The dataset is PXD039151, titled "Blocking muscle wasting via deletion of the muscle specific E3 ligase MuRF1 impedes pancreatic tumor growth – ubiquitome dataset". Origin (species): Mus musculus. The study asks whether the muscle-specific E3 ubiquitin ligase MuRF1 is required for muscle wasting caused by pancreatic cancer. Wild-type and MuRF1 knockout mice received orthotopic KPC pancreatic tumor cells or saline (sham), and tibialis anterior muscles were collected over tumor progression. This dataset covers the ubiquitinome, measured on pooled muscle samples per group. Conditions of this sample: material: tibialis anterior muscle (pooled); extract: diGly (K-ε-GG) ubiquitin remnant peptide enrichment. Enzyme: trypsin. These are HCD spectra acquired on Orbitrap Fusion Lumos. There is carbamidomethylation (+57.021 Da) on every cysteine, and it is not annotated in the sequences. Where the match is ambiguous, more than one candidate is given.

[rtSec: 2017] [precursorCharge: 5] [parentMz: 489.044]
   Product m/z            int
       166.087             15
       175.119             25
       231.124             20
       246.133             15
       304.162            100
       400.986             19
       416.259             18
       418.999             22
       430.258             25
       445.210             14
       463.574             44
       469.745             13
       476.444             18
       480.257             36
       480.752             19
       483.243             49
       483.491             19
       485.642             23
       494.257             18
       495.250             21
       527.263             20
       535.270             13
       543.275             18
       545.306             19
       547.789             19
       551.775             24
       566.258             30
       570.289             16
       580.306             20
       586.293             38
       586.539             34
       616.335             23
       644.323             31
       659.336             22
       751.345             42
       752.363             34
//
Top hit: VM[Oxidation]KHPTDLDASKITHGQFDER [high]
Mods: oxidation on M2
Elemental formula: C104H165N31O35S
Monoisotopic mass: 2440.1805 Da
Explained intensity: 45%
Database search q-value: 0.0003
From protein: Creatine kinase S-type, mitochondrial (Ckmt2, Q6P8J7)
Interpreted peaks: 175.119 is y1; 304.162 is y2; 463.574 is y12^3; 469.745 is b8^2; 485.642 is precursor-NH3^5; 494.257 is b4-H2O; 495.250 is b4-NH3; 527.263 is b9^2; 551.775 is y9^2; 566.258 is y4; 659.336 is y11^2; 751.345 is y6; 752.363 is y13^2